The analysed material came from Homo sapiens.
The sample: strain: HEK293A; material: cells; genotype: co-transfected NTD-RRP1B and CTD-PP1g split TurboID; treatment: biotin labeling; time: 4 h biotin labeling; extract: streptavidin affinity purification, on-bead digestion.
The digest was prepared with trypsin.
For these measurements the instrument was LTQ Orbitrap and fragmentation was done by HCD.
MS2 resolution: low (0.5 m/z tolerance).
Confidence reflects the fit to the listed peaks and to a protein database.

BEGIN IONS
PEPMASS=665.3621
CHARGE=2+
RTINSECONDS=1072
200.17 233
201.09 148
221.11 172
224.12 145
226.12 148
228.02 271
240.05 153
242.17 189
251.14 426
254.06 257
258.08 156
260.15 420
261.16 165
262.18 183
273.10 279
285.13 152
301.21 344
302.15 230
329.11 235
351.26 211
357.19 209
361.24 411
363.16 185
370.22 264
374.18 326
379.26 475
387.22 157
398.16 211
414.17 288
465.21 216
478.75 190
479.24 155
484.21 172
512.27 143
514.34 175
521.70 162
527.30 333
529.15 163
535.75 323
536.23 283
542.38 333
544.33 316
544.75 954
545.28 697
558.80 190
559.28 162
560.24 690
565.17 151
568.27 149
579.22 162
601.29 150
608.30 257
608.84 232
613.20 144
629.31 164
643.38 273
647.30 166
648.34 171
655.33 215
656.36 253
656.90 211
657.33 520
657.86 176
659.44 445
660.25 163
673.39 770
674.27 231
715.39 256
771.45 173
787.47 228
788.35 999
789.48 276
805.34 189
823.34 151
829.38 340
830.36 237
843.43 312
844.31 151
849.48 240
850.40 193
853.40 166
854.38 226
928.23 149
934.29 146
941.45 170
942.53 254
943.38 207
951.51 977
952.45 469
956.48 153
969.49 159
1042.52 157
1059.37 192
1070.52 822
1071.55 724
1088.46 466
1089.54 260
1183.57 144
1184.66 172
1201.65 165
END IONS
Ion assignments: 224.12 [b2-H2O]; 242.17 [b2]; 260.15 [y2]; 351.26 [a3]; 357.19 [y3-NH3]; 361.24 [b3-H2O]; 374.18 [y3]; 379.26 [b3]; 514.34 [a4]; 535.75 [b9^2 or y9-H2O^2]; 542.38 [b4]; 544.33 [y5]; 544.75 [y9^2]; 601.29 [y10^2]; 655.33 [y6-H2O]; 657.33 [b5]; 673.39 [y6]; 674.27 [y6+i]; 788.35 [y7]; 789.48 [y7+i]; 843.43 [b7]; 844.31 [b7+i]; 951.51 [y8]; 952.45 [y8+i]; 956.48 [b8]; 1070.52 [b9]; 1088.46 [y9]; 1089.54 [y9+i]; 1183.57 [b10]; 1201.65 [y10]
ID: KLHYN[+0.9840]EGLNIK 0.99
Modifications: deamidation on N5; Theoretical neutral mass: 1328.7089 Da; Mass error: +0.6 ppm; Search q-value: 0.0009; Measured neutral mass: 1328.710 Da